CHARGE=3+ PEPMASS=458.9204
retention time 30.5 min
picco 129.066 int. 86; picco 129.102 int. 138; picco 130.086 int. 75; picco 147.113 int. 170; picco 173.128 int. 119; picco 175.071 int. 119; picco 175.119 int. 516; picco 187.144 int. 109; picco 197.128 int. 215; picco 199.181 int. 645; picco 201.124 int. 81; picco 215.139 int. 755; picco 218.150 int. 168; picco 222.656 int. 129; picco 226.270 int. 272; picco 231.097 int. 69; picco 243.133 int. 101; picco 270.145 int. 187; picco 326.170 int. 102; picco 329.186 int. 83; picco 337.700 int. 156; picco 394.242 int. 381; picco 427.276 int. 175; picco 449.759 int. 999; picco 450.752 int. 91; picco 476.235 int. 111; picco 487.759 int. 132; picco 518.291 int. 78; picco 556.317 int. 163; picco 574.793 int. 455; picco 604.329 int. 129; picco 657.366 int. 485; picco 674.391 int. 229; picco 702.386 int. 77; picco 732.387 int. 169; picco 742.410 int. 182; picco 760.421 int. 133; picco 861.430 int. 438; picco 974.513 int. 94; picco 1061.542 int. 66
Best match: IISSIEQKEEAK
Reliability: 0.99
Mods: none
Chemical formula: C59H103N15O22
Calculated mass: 1373.7402 Da
Precursor error: -0.6 ppm
Bond coverage: 9 of 11
Order not shown by the fragments: none
Fragment assignments:
* 129.102 = y1-H2O
* 130.086 = y1-NH3
* 147.113 = y1
* 199.181 = a2
* 201.124 = y2-NH3
* 218.150 = y2
* 476.235 = y4
* 487.759 = y8++
* 574.793 = y10++
* 604.329 = y5
* 732.387 = y6
* 861.430 = y7
* 974.513 = y8
* 1061.542 = y9

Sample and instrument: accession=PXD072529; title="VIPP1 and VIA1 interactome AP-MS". Organisms in this study: Synechocystis sp. PCC 6803 and Chlamydomonas reinhardtii. Sample conditions: extract: co-immunoprecipitation eluate, in-gel trypsin digest. Cleaved with trypsin. Fragmentation was done with HCD.